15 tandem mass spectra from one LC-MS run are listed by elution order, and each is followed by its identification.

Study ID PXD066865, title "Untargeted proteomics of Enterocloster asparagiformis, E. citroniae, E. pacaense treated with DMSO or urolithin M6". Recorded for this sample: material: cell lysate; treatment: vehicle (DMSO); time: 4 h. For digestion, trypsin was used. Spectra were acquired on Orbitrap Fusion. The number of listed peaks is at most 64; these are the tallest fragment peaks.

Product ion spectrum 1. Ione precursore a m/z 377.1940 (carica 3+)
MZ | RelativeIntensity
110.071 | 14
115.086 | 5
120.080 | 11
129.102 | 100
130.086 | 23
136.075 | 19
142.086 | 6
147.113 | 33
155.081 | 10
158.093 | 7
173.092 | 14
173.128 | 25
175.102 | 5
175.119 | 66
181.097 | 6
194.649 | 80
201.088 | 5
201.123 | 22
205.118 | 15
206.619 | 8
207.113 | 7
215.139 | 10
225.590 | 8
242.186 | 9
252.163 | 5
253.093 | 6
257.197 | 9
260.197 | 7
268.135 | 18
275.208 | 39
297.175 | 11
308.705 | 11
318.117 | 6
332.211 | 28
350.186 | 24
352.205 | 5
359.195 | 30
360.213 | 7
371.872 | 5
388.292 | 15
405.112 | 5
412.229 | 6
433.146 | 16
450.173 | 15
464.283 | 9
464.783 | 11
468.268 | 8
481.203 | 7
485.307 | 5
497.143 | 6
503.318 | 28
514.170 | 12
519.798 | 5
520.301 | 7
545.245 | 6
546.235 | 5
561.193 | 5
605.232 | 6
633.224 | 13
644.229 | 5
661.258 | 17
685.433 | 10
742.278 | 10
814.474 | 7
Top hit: M(ox)NHDIDIKK, 99%
Peak assignments: 110.071 imm H | 129.102 y1-18 | 130.086 y1-17 | 147.113 y1 | 194.649 y3(2+) | 252.163 y4(2+) | 257.197 y2-18 | 275.208 y2 | 308.705 y5(2+) | 388.292 y3 | 450.173 b4-64 | 481.203 HDID internal | 485.307 y4-18 | 497.143 b4-17 | 503.318 y4 | 514.170 b4 | 742.278 b6

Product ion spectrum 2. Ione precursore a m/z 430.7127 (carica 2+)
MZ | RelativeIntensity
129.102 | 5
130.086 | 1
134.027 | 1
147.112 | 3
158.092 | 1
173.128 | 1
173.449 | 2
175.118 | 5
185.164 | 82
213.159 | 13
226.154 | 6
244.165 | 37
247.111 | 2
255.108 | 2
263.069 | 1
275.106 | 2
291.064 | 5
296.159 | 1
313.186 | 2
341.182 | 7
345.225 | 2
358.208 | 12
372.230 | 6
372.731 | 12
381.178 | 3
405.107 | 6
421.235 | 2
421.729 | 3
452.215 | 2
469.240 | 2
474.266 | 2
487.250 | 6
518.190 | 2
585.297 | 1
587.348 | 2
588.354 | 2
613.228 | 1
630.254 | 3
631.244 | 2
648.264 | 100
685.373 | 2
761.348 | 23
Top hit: VIC[+58.0055]ENPK, 90%
Peak assignments: 129.102 y1-18 | 130.086 y1-17 | 147.112 y1 | 185.164 a2 | 213.159 b2 | 226.154 y2-18 | 244.165 y2 | 247.111 IC[+58.0055]-28 internal | 263.069 C[+58.0055]E-28 internal | 275.106 IC[+58.0055] internal | 291.064 C[+58.0055]E internal | 341.182 y3-17 | 358.208 y3 | 381.178 y6(2+) | 405.107 C[+58.0055]EN internal | 469.240 y4-18 | 487.250 y4 | 518.190 IC[+58.0055]EN internal | 630.254 y5-18 | 631.244 y5-17 | 648.264 y5 | 761.348 y6

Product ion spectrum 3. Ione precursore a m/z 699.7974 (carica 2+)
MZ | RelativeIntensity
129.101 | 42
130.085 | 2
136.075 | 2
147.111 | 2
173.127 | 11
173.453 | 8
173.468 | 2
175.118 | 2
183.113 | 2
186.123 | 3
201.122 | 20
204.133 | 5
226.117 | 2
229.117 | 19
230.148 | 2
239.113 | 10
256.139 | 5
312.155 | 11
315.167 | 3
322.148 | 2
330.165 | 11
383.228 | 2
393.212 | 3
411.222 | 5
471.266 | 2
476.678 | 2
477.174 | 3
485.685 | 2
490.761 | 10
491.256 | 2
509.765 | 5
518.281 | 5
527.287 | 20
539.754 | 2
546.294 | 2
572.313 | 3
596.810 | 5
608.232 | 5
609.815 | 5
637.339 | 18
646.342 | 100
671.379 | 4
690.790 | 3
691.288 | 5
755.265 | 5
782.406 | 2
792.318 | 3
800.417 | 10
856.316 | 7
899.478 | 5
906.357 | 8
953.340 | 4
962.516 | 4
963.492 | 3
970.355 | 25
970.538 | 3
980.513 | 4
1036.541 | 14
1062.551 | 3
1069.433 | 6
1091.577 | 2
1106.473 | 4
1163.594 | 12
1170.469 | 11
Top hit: VETVNTM[+15.9949]NC[+58.0055]EGK, 90%
Peak assignments: 129.101 y1-18 | 130.085 y1-17 | 147.111 y1 | 186.123 y2-18 | 201.122 a2 | 204.133 y2 | 229.117 b2 | 312.155 b3-18 | 315.167 y3-18 | 330.165 b3 | 411.222 b4-18 | 476.678 y8-18(2+) | 477.174 NTM[+15.9949]N internal | 485.685 y8(2+) | 608.232 y5 | 690.790 p-18(2+) | 691.288 p-17(2+) | 755.265 y6 | 792.318 y7-64 | 856.316 y7 | 906.357 y8-64 | 953.340 y8-17 | 970.355 y8 | 1069.433 y9 | 1106.473 y10-64 | 1170.469 y10

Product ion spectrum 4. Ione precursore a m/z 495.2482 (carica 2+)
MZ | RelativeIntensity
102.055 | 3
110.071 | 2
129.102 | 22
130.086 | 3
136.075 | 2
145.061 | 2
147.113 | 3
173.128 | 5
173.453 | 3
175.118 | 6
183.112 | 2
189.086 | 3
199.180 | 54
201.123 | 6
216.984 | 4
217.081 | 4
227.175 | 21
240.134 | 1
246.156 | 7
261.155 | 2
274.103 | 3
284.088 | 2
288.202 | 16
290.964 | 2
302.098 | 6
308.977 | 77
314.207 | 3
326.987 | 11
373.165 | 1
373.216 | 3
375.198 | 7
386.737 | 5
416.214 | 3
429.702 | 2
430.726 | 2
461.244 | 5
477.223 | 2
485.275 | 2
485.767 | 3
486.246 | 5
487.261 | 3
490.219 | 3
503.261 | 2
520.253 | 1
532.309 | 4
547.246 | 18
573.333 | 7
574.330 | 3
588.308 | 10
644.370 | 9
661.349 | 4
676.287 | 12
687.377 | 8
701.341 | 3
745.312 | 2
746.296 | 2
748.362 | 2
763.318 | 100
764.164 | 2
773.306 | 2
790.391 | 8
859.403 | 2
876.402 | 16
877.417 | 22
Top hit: ILSEGDEAR, 99%
Peak assignments: 102.055 imm E | 173.128 LS-28 internal | 175.118 y1 | 183.112 LS-18 internal | 189.086 SE-28 internal | 199.180 a2 | 201.123 LS internal | 217.081 SE internal | 227.175 b2 | 246.156 y2 | 274.103 SEG internal | 284.088 EGD-18 internal | 302.098 EGD internal | 314.207 b3 | 375.198 y3 | 429.702 y8-18(2+) | 486.246 p-18(2+) | 490.219 y4 | 547.246 y5 | 676.287 y6 | 745.312 y7-18 | 746.296 y7-17 | 763.318 y7 | 876.402 y8

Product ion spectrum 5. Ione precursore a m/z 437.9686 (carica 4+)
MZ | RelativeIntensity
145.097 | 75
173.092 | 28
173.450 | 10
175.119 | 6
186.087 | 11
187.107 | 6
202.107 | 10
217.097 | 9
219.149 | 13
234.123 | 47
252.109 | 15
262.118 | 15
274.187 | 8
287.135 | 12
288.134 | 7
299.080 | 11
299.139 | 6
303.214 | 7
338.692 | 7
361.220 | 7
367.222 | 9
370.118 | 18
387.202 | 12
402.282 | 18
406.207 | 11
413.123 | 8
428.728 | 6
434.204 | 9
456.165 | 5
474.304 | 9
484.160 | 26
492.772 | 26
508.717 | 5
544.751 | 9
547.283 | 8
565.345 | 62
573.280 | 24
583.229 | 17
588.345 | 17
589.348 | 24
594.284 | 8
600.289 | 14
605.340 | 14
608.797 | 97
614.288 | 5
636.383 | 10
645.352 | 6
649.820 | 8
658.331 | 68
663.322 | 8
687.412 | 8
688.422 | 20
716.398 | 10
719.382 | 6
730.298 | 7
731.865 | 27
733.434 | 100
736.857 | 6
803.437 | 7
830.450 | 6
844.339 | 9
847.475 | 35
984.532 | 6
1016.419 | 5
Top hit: TANFVAC[+58.0055]HNPAYVRK, 90%
Peak assignments: 145.097 a2 | 173.092 b2 | 186.087 AN internal | 234.123 NF-28 internal | 252.109 HN internal | 262.118 NF internal | 287.135 b3 | 299.080 C[+58.0055]H internal | 303.214 y2 | 367.222 y6(2+) | 370.118 AC[+58.0055]H internal | 402.282 y3 | 406.207 a4 | 413.123 C[+58.0055]HN internal | 434.204 b4 | 484.160 AC[+58.0055]HN internal | 492.772 y8(2+) | 508.717 b9(2+) | 565.345 y4 | 573.280 y9(2+) | 600.289 y10-17(2+) | 608.797 y10(2+) | 636.383 y5 | 649.820 y11-17(2+) | 658.331 y11(2+) | 731.865 y12(2+) | 733.434 y6 | 830.450 y7-17 | 847.475 y7 | 984.532 y8 | 1016.419 b9

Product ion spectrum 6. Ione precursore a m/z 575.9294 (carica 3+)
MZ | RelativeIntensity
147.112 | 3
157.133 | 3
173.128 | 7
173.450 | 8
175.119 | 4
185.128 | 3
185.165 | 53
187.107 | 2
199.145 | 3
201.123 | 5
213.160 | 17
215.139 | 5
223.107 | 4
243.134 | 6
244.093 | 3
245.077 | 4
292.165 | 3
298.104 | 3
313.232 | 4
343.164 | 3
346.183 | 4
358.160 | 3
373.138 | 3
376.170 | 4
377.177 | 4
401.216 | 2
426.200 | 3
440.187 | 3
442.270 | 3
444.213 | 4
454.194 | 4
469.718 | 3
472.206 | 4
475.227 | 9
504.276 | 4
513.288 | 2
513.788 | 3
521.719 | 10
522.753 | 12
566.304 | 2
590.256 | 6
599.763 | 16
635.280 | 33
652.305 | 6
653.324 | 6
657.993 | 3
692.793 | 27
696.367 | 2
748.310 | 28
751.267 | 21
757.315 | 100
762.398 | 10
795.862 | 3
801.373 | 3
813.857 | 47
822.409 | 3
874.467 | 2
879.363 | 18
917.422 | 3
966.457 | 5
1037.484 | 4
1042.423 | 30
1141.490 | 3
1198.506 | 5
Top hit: VLEDAGVYKC[+58.0055]DENGR, 90%
Peak assignments: 175.119 y1 | 185.165 a2 | 213.160 b2 | 215.139 LE-28 internal | 243.134 LE internal | 244.093 EN internal | 245.077 ED internal | 292.165 YK internal | 343.164 DAGV internal | 346.183 y3 | 358.160 LED internal | 373.138 EDAG internal | 440.187 y7(2+) | 475.227 y4 | 521.719 y8(2+) | 590.256 y5 | 599.763 y10(2+) | 635.280 y11(2+) | 692.793 y12(2+) | 748.310 y13-18(2+) | 751.267 y6 | 757.315 y13(2+) | 813.857 y14(2+) | 879.363 y7 | 1042.423 y8 | 1141.490 y9 | 1198.506 y10

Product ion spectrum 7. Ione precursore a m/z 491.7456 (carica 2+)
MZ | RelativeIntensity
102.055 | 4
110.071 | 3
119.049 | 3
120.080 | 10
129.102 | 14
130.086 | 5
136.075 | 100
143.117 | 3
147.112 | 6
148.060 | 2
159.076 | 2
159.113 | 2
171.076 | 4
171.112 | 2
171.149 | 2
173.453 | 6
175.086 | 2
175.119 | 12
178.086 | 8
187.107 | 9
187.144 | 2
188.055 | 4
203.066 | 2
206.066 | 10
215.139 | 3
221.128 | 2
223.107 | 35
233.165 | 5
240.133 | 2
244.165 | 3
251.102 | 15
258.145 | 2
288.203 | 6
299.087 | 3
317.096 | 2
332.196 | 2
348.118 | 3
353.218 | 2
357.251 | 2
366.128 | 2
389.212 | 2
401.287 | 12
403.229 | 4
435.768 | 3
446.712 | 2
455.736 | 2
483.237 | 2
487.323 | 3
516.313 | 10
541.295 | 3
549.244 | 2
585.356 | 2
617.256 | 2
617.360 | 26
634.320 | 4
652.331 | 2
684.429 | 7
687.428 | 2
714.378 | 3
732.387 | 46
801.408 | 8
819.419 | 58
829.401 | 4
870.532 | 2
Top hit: YSDTDLIR, 99%
Peak assignments: 136.075 imm Y | 175.119 y1 | 203.066 SD internal | 223.107 a2 | 251.102 b2 | 288.203 y2 | 348.118 b3-18 | 366.128 b3 | 401.287 y3 | 516.313 y4 | 617.360 y5 | 714.378 y6-18 | 732.387 y6 | 801.408 y7-18 | 819.419 y7

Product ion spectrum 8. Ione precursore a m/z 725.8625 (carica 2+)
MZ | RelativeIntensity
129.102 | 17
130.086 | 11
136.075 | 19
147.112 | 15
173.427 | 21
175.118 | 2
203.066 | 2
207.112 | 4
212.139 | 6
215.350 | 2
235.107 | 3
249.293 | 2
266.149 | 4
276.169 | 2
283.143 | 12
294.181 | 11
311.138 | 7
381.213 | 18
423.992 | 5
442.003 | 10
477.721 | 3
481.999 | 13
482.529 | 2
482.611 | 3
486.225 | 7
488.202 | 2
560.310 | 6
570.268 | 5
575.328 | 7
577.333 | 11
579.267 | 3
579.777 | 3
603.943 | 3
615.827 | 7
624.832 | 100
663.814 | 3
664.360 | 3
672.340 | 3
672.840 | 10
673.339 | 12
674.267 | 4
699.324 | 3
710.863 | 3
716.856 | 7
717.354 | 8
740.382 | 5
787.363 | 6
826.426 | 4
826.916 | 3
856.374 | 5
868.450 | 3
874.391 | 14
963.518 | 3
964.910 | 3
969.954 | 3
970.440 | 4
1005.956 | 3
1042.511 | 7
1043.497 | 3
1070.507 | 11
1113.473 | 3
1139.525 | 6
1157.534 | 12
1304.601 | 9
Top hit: SDERGEISPVSFK, 99%
Peak assignments: 129.102 y1-18 | 130.086 y1-17 | 147.112 y1 | 203.066 b2 | 207.112 SF-28 internal | 235.107 SF internal | 276.169 y2-18 | 294.181 y2 | 381.213 y3 | 477.721 b9-17(2+) | 486.225 b9(2+) | 488.202 b4 | 560.310 y10(2+) | 570.268 b11-18(2+) | 577.333 y5 | 579.267 b11(2+) | 615.827 y11-18(2+) | 624.832 y11(2+) | 664.360 y6 | 673.339 y12-18(2+) | 674.267 b6 | 716.856 p-18(2+) | 717.354 p-17(2+) | 787.363 b7 | 856.374 b8-18 | 874.391 b8 | 963.518 y9 | 1042.511 a10 | 1070.507 b10 | 1139.525 b11-18 | 1157.534 b11 | 1304.601 b12

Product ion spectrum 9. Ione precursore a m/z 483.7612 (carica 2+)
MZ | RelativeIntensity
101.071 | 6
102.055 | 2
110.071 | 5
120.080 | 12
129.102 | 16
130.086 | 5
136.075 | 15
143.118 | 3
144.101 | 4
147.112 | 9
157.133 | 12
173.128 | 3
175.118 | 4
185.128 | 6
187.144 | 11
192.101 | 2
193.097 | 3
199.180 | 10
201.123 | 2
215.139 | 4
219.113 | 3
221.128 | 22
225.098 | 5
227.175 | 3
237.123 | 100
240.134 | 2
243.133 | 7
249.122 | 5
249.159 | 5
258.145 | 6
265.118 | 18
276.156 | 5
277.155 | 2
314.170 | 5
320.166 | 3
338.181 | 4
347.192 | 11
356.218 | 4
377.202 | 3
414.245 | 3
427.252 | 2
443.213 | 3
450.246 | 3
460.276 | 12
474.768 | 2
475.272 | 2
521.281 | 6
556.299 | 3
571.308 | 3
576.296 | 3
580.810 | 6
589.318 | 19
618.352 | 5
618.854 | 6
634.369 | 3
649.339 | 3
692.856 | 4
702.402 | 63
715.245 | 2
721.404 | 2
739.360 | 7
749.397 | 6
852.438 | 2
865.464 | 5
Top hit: TYLEIAEK, 99%
Peak assignments: 102.055 imm E | 129.102 y1-18 | 130.086 y1-17 | 136.075 imm Y | 147.112 y1 | 157.133 IA-28 internal | 185.128 IA internal | 215.139 LE-28 internal | 237.123 a2 | 243.133 LE internal | 249.159 YL-28 internal | 258.145 y2-18 | 265.118 b2 | 276.156 y2 | 277.155 YL internal | 314.170 EIA internal | 347.192 y3 | 356.218 LEI internal | 427.252 LEIA internal | 443.213 EIAE internal | 460.276 y4 | 571.308 y5-18 | 589.318 y5 | 702.402 y6 | 865.464 y7

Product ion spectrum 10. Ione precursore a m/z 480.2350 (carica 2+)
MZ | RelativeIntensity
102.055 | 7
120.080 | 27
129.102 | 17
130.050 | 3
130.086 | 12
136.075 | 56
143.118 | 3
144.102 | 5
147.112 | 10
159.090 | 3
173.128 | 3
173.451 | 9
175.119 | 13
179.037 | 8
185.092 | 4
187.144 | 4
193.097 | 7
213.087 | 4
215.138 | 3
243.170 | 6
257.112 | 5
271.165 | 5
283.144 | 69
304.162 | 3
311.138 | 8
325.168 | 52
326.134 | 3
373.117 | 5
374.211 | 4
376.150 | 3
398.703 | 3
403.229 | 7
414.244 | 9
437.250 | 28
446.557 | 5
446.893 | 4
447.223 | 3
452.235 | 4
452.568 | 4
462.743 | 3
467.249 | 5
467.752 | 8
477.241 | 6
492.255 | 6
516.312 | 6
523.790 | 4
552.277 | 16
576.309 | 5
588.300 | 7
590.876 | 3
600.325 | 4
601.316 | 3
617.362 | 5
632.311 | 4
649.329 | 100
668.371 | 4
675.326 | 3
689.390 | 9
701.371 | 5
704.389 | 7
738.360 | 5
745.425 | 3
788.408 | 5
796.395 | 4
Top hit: YFPDYVR, 95%
Peak assignments: 120.080 imm F | 136.075 imm Y | 175.119 y1 | 185.092 PD-28 internal | 213.087 PD internal | 283.144 a2 | 311.138 b2 | 325.168 y5(2+) | 376.150 PDY internal | 398.703 y6(2+) | 437.250 y3 | 552.277 y4 | 649.329 y5 | 796.395 y6

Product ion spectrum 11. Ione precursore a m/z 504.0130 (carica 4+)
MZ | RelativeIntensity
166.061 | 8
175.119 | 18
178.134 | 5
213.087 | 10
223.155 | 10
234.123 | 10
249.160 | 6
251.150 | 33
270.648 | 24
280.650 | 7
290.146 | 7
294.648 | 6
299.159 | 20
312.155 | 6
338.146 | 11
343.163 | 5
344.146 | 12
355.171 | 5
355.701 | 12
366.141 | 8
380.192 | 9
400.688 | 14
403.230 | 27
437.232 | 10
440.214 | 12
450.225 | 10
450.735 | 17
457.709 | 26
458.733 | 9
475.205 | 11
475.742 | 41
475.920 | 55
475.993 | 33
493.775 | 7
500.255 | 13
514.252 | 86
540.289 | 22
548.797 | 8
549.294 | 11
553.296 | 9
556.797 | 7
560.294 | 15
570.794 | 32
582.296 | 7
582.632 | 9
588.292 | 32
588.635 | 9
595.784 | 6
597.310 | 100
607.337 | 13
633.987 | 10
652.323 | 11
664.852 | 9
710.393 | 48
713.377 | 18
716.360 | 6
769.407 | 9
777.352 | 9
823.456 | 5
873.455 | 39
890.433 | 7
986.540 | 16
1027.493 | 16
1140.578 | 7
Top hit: LHEAHPDVQIYIGHLDR, 99%
Peak assignments: 175.119 y1 | 213.087 PD internal | 223.155 a2 | 251.150 b2 | 270.648 y4(2+) | 290.146 y2 | 294.648 b5(2+) | 299.159 y5(2+) | 312.155 PDV internal | 338.146 HEA internal | 343.163 DVQ internal | 355.701 y6(2+) | 380.192 b3 | 400.688 b7(2+) | 403.230 y3 | 437.232 y7(2+) | 440.214 PDVQ internal | 450.225 b8(2+) | 475.205 HEAH internal | 475.742 y16(4+) | 475.920 y12(3+) | 475.993 y16(4+) M+1 | 493.775 y8(2+) | 514.252 b9(2+) | 540.289 y4 | 548.797 y9-18(2+) | 549.294 y9-17(2+) | 553.296 PDVQI internal | 560.294 a5 | 570.794 b10(2+) | 588.292 b5 | 597.310 y5 | 607.337 y10(2+) | 633.987 y16(3+) | 652.323 b11(2+) | 664.852 y11(2+) | 710.393 y6 | 713.377 y12(2+) | 716.360 PDVQIY internal | 873.455 y7 | 986.540 y8 | 1027.493 b9 | 1140.578 b10

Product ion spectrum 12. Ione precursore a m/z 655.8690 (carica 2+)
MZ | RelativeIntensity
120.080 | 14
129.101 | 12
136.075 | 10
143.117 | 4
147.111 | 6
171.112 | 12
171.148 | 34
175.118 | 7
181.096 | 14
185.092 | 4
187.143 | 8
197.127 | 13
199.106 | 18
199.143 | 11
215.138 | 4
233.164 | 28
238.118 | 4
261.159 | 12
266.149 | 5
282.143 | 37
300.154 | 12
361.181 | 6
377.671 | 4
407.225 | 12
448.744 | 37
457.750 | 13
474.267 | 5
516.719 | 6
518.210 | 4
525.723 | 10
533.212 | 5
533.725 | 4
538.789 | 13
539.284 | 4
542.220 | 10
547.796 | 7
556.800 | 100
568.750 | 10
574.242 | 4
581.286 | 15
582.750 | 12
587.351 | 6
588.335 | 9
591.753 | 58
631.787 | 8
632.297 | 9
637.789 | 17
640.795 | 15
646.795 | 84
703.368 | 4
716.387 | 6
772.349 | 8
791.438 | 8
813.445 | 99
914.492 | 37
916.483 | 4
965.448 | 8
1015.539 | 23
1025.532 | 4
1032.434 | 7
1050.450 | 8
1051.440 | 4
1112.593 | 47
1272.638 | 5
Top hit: VVPTTPEILGER, 99%
Peak assignments: 143.117 LG-28 internal | 171.112 LG internal | 171.148 a2 | 175.118 y1 | 181.096 PT-18 internal | 197.127 VP internal | 199.106 PT internal | 199.143 b2 | 282.143 PTT-18 internal | 300.154 PTT internal | 361.181 y3 | 407.225 y7(2+) | 448.744 y8-18(2+) | 457.750 y8(2+) | 474.267 y4 | 547.796 y10-18(2+) | 556.800 y10(2+) | 587.351 y5 | 716.387 y6 | 813.445 y7 | 914.492 y8 | 1015.539 y9 | 1112.593 y10

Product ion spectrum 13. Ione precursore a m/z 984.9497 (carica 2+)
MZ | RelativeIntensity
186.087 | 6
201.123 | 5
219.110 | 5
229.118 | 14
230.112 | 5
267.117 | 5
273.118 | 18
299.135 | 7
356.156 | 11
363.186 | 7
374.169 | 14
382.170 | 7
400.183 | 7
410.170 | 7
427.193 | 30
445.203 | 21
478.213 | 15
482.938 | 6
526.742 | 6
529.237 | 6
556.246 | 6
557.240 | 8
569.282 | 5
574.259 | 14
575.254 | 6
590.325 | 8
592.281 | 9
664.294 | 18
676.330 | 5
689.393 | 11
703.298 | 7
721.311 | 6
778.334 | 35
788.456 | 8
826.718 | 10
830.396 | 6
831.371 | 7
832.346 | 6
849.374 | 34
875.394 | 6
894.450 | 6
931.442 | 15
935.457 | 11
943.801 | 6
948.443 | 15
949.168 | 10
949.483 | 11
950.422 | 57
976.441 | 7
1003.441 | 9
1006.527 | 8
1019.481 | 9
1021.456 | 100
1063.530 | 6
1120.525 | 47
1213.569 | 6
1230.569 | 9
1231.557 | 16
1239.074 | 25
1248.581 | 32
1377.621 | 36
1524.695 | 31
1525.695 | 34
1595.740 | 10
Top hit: SGQTAFEQVATANWDSEK, 99%
Peak assignments: 186.087 GQ internal | 230.112 QT internal | 273.118 b3 | 356.156 b4-18 | 363.186 y3 | 374.169 b4 | 427.193 b5-18 | 445.203 b5 | 478.213 y4 | 574.259 b6-18 | 575.254 b6-17 | 664.294 y5 | 703.298 b7-18 | 721.311 b7 | 778.334 y6 | 831.371 b8-18 | 832.346 b8-17 | 849.374 b8 | 948.443 b9 | 950.422 y8 | 976.441 p-17(2+) | 1003.441 y9-18 | 1019.481 b10 | 1021.456 y9 | 1120.525 b11 | 1230.569 y11-18 | 1231.557 y11-17 | 1248.581 y11 | 1377.621 y12 | 1524.695 y13 | 1525.695 y13 M+1 | 1595.740 y14

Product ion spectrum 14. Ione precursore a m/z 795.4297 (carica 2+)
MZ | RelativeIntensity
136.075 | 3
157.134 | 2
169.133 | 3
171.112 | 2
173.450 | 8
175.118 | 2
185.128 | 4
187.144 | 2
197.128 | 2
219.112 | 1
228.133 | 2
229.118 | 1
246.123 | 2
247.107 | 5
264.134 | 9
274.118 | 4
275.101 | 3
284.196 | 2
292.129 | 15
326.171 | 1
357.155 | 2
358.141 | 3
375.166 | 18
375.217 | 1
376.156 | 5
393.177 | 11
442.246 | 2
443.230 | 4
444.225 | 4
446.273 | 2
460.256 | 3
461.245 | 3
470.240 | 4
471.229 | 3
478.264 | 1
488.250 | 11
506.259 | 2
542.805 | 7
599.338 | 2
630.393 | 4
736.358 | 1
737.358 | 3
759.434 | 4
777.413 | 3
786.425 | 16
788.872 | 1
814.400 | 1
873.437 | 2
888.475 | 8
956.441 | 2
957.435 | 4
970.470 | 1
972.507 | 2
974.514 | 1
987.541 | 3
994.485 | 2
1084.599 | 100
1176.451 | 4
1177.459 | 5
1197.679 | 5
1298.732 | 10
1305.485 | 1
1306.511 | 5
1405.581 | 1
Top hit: QYTIPVEEALTAVR, 99%
Peak assignments: 136.075 imm Y | 157.134 AL-28 internal | 169.133 PV-28 internal | 171.112 AV internal | 175.118 y1 | 185.128 AL internal | 197.128 PV internal | 229.118 VE internal | 264.134 a2 | 274.118 b2-18 | 275.101 b2-17 | 292.129 b2 | 326.171 PVE internal | 375.166 b3-18 | 393.177 b3 | 446.273 y4 | 478.264 a4 | 488.250 b4-18 | 506.259 b4 | 542.805 y10(2+) | 599.338 y11(2+) | 630.393 y6 | 759.434 y7 | 786.425 p-18(2+) | 814.400 b7-17 | 888.475 y8 | 987.541 y9 | 1084.599 y10 | 1197.679 y11 | 1298.732 y12

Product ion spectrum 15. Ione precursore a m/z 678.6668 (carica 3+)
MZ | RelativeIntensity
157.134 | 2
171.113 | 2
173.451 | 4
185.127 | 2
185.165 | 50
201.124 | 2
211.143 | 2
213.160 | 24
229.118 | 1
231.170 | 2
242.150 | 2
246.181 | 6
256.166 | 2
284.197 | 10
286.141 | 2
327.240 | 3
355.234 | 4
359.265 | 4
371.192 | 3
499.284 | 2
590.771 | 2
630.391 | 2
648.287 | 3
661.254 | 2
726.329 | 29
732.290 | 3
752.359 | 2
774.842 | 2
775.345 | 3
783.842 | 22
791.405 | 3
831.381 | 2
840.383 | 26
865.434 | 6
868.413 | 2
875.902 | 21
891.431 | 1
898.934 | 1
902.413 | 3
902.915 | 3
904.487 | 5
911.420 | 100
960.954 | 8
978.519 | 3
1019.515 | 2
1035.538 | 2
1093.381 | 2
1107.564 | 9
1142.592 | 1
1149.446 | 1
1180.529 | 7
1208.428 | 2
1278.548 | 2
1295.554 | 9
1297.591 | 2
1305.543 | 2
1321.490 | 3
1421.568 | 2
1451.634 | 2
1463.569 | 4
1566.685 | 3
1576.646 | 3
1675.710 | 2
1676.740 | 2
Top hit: LVAALDGVDC[+58.0055]DIC[+58.0055]RDIVK, 90%
Peak assignments: 157.134 AL-28 internal | 171.113 VA internal | 185.127 AL internal | 185.165 a2 | 201.124 LD-28 internal | 213.160 b2 | 229.118 LD internal | 242.150 VAA internal | 246.181 y2 | 256.166 AAL internal | 284.197 b3 | 286.141 LDG internal | 327.240 a4 | 355.234 b4 | 359.265 y3 | 371.192 AALD internal | 590.771 y9(2+) | 630.391 y5 | 648.287 y10(2+) | 726.329 y12(2+) | 774.842 y13-18(2+) | 775.345 y13-18(2+) M+1 | 783.842 y13(2+) | 791.405 y6 | 831.381 y14-18(2+) | 840.383 y14(2+) | 875.902 y15(2+) | 902.413 y16-18(2+) | 902.915 y16-17(2+) | 904.487 y7 | 911.420 y16(2+) | 960.954 y17(2+) | 1019.515 y8 | 1180.529 y9 | 1278.548 y10-17 | 1295.554 y10 | 1451.634 y12 | 1566.685 y13 | 1675.710 b15